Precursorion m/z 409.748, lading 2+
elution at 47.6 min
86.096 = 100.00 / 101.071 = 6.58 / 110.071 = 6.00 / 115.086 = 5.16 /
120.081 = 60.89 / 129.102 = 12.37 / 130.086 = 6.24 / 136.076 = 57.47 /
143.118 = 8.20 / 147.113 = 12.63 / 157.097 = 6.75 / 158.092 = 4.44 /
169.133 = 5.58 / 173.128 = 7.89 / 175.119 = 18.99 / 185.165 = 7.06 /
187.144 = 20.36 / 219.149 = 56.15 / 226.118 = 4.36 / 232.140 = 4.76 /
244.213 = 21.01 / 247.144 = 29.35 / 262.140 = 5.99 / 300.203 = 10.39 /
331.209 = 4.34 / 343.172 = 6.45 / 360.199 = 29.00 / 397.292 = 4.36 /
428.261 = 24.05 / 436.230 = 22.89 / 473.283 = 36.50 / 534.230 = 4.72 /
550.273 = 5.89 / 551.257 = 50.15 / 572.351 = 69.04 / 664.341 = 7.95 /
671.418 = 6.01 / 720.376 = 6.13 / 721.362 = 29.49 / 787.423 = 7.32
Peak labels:
- 175.119: y1 +R
- 360.199: y4 +GGA
- 473.283: y5 +I
- 572.351: y6 +V
- 671.418: y7 +V
- 247.144: b2 +FV
- 158.092: y1-NH3
- 343.172: y4-NH3
- 219.149: a2
- 86.096: imm L/I
- 120.081: imm F
Sequence: FVVIGGAR
Confidence in the match: confident
Calculated mass: 817.4810 Da; Bond coverage: 5 of 7; Taxon: Entamoeba histolytica; Measured neutral mass: 817.481 Da

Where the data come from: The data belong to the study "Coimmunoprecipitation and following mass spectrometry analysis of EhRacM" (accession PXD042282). Species of origin: Entamoeba histolytica HM-1:IMSS. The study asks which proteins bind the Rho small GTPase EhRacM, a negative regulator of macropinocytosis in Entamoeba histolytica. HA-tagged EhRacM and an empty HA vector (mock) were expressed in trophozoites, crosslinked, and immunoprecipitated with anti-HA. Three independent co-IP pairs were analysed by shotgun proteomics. Experimental condition: strain: HM-1:IMSS; material: trophozoites; genotype: empty vector (pEhEx-HA mock); treatment: DSP crosslinking; medium: BIS medium; extract: anti-HA co-immunoprecipitation eluate. Digestion protease: trypsin. MS used: Orbitrap Fusion Lumos.